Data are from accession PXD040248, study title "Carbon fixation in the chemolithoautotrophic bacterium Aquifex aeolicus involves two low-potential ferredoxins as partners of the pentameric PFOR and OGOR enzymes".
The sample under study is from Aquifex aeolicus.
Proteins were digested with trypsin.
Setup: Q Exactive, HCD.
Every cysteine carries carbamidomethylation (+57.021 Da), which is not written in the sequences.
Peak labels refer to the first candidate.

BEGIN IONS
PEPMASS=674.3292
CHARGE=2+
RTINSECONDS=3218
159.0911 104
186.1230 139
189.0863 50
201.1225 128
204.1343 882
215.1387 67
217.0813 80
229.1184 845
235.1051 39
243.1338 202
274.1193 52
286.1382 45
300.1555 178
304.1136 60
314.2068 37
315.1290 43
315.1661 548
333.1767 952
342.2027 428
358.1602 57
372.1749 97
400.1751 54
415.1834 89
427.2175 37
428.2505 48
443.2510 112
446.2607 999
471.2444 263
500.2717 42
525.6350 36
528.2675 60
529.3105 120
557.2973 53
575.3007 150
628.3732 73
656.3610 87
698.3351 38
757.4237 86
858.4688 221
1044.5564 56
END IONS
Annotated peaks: 159.0911 -> immonium W; 189.0863 -> a2; 217.0813 -> b2; 304.1136 -> b3; 529.3105 -> y4; 557.2973 -> y9-H2O++; 628.3732 -> y5; 757.4237 -> y6; 858.4688 -> y7; 1044.5564 -> y8
Proposed peptide: SESWTEVPERK
Assignment confidence: fairly high
Not ruled out: none
Modified residues: none
Theoretical neutral mass: 1346.6466 Da
Share of listed intensity explained: 12%
Backbone bonds with an ion: 6 of 10
Protein match: SCP2 domain-containing protein (aq_026, O66445)
Protein's organism: Aquifex aeolicus
Precursor neutral mass: 1346.644 Da
Stretches of unproven order: S1-E2, P8-K11